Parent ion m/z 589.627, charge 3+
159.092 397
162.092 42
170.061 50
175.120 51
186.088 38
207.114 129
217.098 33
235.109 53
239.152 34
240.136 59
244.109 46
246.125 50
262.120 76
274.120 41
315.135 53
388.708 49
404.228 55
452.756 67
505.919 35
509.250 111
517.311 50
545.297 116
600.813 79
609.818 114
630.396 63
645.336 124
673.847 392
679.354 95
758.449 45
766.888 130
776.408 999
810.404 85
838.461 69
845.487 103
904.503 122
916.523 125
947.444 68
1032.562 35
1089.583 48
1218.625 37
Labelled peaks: [(159.092, "immonium W"), (175.120, "y1+"), (186.088, "internal-GQ"), (207.114, "a2+"), (217.098, "b2-H2O+"), (235.109, "b2+"), (244.109, "internal-WG"), (246.125, "internal-SW-CO"), (274.120, "internal-SW"), (388.708, "y8++"), (452.756, "y9++"), (509.250, "y5+"), (545.297, "y11++"), (600.813, "y12-H2O++"), (609.818, "y12++"), (645.336, "y13++"), (673.847, "y14++"), (679.354, "y7+"), (766.888, "y15++"), (776.408, "y8+"), (810.404, "y16++"), (904.503, "y9+"), (1032.562, "y10+"), (1089.583, "y11+"), (1218.625, "y12+")]
Suggested sequence: FSWGAEGQKPGLGYGGR (firm, 99%)
Modified residues: none
Theoretical neutral mass: 1765.8536 Da
Intensity explained: 79%
Backbone bonds with an ion: 12 of 16
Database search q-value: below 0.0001
Taxon: Zalophus californianus
Likely interfering peptide: FNASQLITQR, 2+, precursor 589.32. Ions: b2+ 262.120, y3+ 404.228, y4+ 517.311, y5+ 630.396, y7+ 845.487, y8+ 916.523

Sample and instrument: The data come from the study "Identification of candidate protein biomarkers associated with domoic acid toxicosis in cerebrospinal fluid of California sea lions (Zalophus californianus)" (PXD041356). Source species: Zalophus californianus. Recorded for this sample: material: cerebrospinal fluid; setting: stranded animals in rehabilitation, collected post-mortem. The peptides come from proteins digested with trypsin. Data were collected on Orbitrap Fusion Lumos.